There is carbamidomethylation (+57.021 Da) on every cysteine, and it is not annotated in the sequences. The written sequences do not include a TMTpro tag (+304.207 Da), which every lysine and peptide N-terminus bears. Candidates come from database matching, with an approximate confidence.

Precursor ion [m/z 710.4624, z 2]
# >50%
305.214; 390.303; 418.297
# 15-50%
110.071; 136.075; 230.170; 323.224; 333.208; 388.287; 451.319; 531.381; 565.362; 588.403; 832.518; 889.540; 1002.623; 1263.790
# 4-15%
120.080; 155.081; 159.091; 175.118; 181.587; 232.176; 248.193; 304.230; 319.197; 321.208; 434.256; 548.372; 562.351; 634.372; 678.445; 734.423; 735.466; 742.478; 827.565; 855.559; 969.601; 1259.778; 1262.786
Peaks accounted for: 451.319 [y(1) +K] | 565.362 [y(2) +N] | 678.445 [y(3) +L] | 735.466 [y(4) +G] | 832.518 [y(5) +P] | 889.540 [y(6) +G] | 1002.623 [y(7) +L] | 418.297 [b(1) +I] | 531.381 [b(2) +L] | 588.403 [b(3) +G] | 742.478 [b(5) +PG] | 855.559 [b(6) +L] | 969.601 [b(7) +N] | 390.303 [a(1)] | 827.565 [a(6)] | 155.081 [int GP] | 305.214 [intact tag]
Plausible peptides:
1) ILGPGLNK (99%)
PTMs: only the fixed ones
Elemental formula: C53[13C]14H116N12[15N]4O16
Protein: Large ribosomal subunit protein uL1 (Rpl10a, P53026)

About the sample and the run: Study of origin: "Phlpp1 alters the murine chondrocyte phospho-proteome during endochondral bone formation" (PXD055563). The sample comes from Mus musculus. Recorded for this sample: material: chondrocytes; extract: total protein (unenriched); fraction: 12. The peptides result from digestion with trypsin. Acquisition instrument: Orbitrap Fusion Lumos.